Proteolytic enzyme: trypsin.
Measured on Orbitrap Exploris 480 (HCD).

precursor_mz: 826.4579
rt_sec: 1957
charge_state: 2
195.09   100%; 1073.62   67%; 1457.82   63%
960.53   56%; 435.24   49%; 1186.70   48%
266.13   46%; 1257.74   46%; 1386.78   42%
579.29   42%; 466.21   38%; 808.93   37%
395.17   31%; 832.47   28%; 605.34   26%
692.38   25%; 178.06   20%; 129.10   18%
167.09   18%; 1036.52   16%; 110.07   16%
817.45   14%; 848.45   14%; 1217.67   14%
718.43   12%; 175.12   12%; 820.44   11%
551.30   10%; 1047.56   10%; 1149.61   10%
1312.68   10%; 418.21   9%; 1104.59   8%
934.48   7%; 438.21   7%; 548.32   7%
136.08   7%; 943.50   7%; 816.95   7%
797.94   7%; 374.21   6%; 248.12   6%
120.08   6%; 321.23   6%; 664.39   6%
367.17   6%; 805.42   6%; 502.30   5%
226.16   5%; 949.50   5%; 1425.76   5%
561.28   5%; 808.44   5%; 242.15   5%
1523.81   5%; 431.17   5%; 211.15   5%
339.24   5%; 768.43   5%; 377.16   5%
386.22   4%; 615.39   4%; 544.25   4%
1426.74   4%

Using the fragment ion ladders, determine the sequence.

Precursor at m/z 826.4579 and 2+, hence neutral mass 1650.901 Da.

y-ion ladder, read starting at the C-terminus, from H2O plus a proton (19.018):
y1 175.12: +156.10 = R
y3 435.24: +260.12 = perhaps L/I + M(+15.99), or P + Y (order unknown)
y4 548.32: +113.08 = L/I
y5 605.34: +57.02 = G
y6 718.43: +113.09 = L/I
y7 832.47: +114.04 = N
y8 960.53: +128.06 = Q
y9 1073.62: +113.09 = L/I
y10 1186.70: +113.08 = L/I
y11 1257.74: +71.04 = A
y12 1386.78: +129.04 = E
y13 1457.82: +71.04 = A
Final y -> MH+: 194.09 = perhaps G + H, or P + P (order unknown)

In the b series, reading runs from the N-terminus and begins at a proton (1.007):
b2 195.09: +194.08 = perhaps G + H (order unknown)
b3 266.13: +71.04 = A
b4 395.17: +129.04 = E
b5 466.21: +71.04 = A
b6 579.29: +113.08 = L/I
b7 692.38: +113.09 = L/I
b8 820.44: +128.06 = Q
b9 934.48: +114.04 = N
b10 1047.56: +113.08 = L/I
b11 1104.59: +57.03 = G
b12 1217.67: +113.08 = L/I
From the last b ion to the whole peptide (MH+, less water): 416.23 = a gap (residues unknown)

The steps fix [194.08]AEALLQNLGL[260.12]R, where a mass stands for residues that they leave open. Any L could be I.

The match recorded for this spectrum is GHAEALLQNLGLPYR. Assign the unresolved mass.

- GH: calculated 194.080, observed 194.08
- PY: calculated 260.116, observed 260.12
The whole peptide comes to 1650.884 Da, against 1650.901 measured.

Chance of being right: 99%
Fragment matches: 110.07 -> immonium H, 136.08 -> immonium Y, 167.09 -> a2, 175.12 -> y1, 195.09 -> b2, 211.15 -> int. LP, 242.15 -> int. LQ, 248.12 -> b3-H2O, 266.13 -> b3, 367.17 -> a4, 374.21 -> int. LPY, 377.16 -> b4-H2O, 395.17 -> b4, 418.21 -> y3-NH3, 435.24 -> y3, 438.21 -> a5, 466.21 -> b5, 548.32 -> y4, 551.30 -> a6, 561.28 -> b6-H2O, 579.29 -> b6, 605.34 -> y5, 692.38 -> b7, 718.43 -> y6, 797.94 -> y14++, 817.45 -> precursor-H2O++, 820.44 -> b8, 832.47 -> y7, 934.48 -> b9, 943.50 -> y8-NH3, 960.53 -> y8, 1047.56 -> b10, 1073.62 -> y9, 1104.59 -> b11, 1186.70 -> y10, 1217.67 -> b12, 1257.74 -> y11, 1386.78 -> y12, 1457.82 -> y13